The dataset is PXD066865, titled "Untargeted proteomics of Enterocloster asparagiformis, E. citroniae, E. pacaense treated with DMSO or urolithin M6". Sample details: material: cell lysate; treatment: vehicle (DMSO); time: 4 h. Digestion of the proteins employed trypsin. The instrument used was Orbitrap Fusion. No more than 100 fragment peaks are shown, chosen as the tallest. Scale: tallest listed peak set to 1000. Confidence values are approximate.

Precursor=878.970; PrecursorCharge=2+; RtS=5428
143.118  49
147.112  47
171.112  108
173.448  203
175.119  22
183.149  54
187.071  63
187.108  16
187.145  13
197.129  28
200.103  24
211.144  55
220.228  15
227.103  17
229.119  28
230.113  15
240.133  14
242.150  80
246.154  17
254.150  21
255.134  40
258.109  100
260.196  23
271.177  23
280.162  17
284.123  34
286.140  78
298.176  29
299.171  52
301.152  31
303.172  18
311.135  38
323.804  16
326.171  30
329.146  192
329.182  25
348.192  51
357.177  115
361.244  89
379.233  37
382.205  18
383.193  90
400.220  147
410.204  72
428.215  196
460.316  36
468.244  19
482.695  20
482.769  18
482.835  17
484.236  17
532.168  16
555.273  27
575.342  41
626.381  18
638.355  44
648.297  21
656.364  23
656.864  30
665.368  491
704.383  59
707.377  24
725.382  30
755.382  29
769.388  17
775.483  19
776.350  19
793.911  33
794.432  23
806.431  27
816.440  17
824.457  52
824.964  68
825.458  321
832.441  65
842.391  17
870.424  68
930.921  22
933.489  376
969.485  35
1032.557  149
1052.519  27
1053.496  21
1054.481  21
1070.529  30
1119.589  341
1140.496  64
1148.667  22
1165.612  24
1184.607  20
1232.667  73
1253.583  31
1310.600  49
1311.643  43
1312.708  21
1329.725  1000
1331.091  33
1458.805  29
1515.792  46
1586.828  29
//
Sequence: VAAGEPLSVTQEDVTIK [99%]
Modifications: none
Molecular formula: C76H129N19O28
Explained intensity: 67%
Backbone bonds with an ion: 15 of 16
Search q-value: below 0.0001
Source protein: Biotin carboxylase (WMQ36_01540, A0ABV1D3I4)
Protein positions: 315-331
Observed mass: 1755.925 Da
Fragment matches: 1329.725 = y12, 665.368 = y12(2+), 933.489 = y8, 1119.589 = y10, 428.215 = b5, 329.146 = internal AAGE, 1032.557 = y9, 400.220 = a5, 171.112 = b2, 258.109 = internal QE, 361.244 = y3, 242.150 = b3, 1232.667 = y11, 410.204 = b5-H2O, 832.441 = y7, 187.071 = internal GE, 704.383 = y6, 211.144 = internal PL, 183.149 = internal PL-CO, 299.171 = b4, 824.457 = b9, 143.118 = a2, 147.112 = y1, 1515.792 = y14, 638.355 = b7, 575.342 = y5, 460.316 = y4, 284.123 = internal GEP, 793.911 = y15(2+), 656.864 = y12-H2O(2+) M+1, 725.382 = b8, 1586.828 = y15, 298.176 = internal PLS, 329.182 = internal VTQ, 707.377 = b8-H2O, 200.103 = internal AAG, 260.196 = y2, 656.364 = y12-H2O(2+), 271.177 = a4, 1312.708 = y12-NH3, 227.103 = internal EP, 187.108 = internal SV, 230.113 = internal TQ
Probably co-isolated: ALYVGISNYQADEASR (2+, m/z 878.93): 175.119 = y1, 348.192 = b3, 648.297 = y6, 776.350 = y7, 1140.496 = y10, 1253.583 = y11, 1310.600 = y12